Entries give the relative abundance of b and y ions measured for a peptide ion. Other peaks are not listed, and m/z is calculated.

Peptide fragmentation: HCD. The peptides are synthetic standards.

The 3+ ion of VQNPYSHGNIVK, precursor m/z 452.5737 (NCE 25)
147.113 11 y1
228.134 39 b2
246.181 5 y2
334.198 3 y6++
342.177 6 b3
377.714 2 y7++
442.206 2 b8++
459.246 8 y8++
499.228 1 b9++
507.772 65 y9++
530.330 8 y5
564.793 100 y10++
628.823 21 y11++
667.389 7 y6
754.421 13 y7
883.406 3 b8
917.484 5 y8
1014.537 6 y9

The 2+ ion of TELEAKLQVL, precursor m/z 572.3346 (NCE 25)
132.102 13 y1
231.098 100 b2
231.170 22 y2
344.182 18 b3
359.229 2 y3
457.253 12 b8++
457.289 7 y8++
472.313 2 y4
473.224 11 b4
506.787 17 b9++
544.261 7 b5
600.408 9 y5
671.445 30 y6
672.356 1 b6
785.440 5 b7
800.488 40 y7
913.572 84 y8
1012.567 17 b9
1042.614 1 y9

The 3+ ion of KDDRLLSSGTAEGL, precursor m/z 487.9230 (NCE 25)
132.102 39 y1
189.123 57 y2
244.129 1 b2
318.166 3 y3
486.759 2 b9++
537.283 19 b10++
572.801 57 b11++
637.323 100 b12++
665.833 84 b13++
741.425 3 b6
915.489 1 b8
972.511 1 b9
1073.559 1 b10

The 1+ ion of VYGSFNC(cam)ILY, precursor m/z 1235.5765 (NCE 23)
554.261 2 b5
568.280 4 y4
668.304 16 b6
682.323 9 y5
828.334 28 b7
829.391 5 y6
916.423 3 y7
941.419 95 b8
973.445 20 y8
1054.503 100 b9
1136.508 4 y9

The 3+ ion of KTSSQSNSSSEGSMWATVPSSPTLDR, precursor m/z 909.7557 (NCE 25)
159.095 5 b3++
175.119 2 y1
436.727 12 y8++
486.261 1 y9++
532.273 1 b5
601.330 3 y5
634.273 2 b13++
688.362 1 y6
699.794 2 b14++
733.348 1 b7
775.394 2 y7
792.833 7 b15++
872.447 100 y8
878.876 6 b17++
907.412 1 b9
928.410 4 b18++
971.516 6 y9
1072.563 13 y10
1123.486 1 b11
1143.600 7 y11
1249.559 1 y24++
1267.540 2 b13
1329.680 2 y12
1398.580 8 b14
1855.813 1 b18

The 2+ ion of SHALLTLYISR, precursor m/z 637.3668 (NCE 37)
175.119 11 y1
225.098 100 b2
262.151 4 y2
296.135 62 b3
375.235 3 y3
409.219 14 b4
522.303 3 b5
538.298 6 y4
593.851 3 y10++
623.351 1 b6
651.382 8 y5
752.430 29 y6
865.514 33 y7
978.598 38 y8
1049.635 61 y9

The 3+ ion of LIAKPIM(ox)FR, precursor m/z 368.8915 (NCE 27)
175.119 5 y1
227.175 5 b2
322.187 2 y2
340.183 42 y5++
404.231 16 y6++
439.749 13 y7++
469.223 6 y3
496.292 12 y8++
582.307 5 y4
679.360 100 y5
807.455 3 y6
878.492 1 y7

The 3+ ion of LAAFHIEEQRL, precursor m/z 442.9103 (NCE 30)
185.128 24 b2
288.203 3 y2
416.262 23 y3
462.749 100 y7++
536.283 34 y8++
540.293 13 b5
545.304 15 y4
571.801 46 y9++
598.315 4 b10++
607.320 99 y10++
674.347 79 y5
787.431 79 y6
924.490 24 y7
1071.558 4 y8

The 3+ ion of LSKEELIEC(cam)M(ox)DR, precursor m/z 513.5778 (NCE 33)
175.119 18 y1
201.123 4 b2
290.146 12 y2
294.155 1 b5++
299.110 8 y4++
329.218 4 b3
350.697 6 b6++
363.631 2 y5++
420.173 4 y6++
437.181 18 y3
458.261 8 b4
587.304 37 b5
597.212 59 y4
669.805 4 y10++
700.388 81 b6
713.321 10 y11++
726.255 100 y5
813.472 8 b7
839.339 16 y6
952.423 2 y7
1081.465 2 y8
1210.508 3 y9

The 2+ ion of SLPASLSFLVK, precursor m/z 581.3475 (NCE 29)
147.113 3 y1
201.123 5 b2
246.181 2 y2
369.213 1 b4
481.289 100 y9++
593.366 3 y5
706.450 2 y6
793.482 17 y7
864.519 10 y8
961.572 21 y9

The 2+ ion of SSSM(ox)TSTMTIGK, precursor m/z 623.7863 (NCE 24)
147.113 11 y1
175.071 14 b2
204.134 67 y2
262.103 5 b3
317.218 21 y3
409.139 13 b4
418.266 24 y4
493.238 19 y9++
510.186 7 b5
536.754 87 y10++
549.307 14 y5
580.270 13 y11++
650.354 30 y6
737.386 55 y7
829.307 5 b8
838.434 100 y8
985.469 24 y9
1043.438 4 b10
1072.501 25 y10

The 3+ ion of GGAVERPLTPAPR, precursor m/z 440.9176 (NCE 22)
115.050 4 b2
186.087 17 b3
220.634 28 y4++
271.158 3 y5++
272.172 3 y2
285.156 7 b4
343.209 2 y3
390.722 4 b8++
440.262 62 y4
441.246 52 b9++
454.277 11 y8++
518.799 100 y9++
541.309 5 y5
568.333 79 y10++
570.299 3 b6
603.851 23 y11++
751.446 2 y7
780.436 4 b8
881.484 6 b9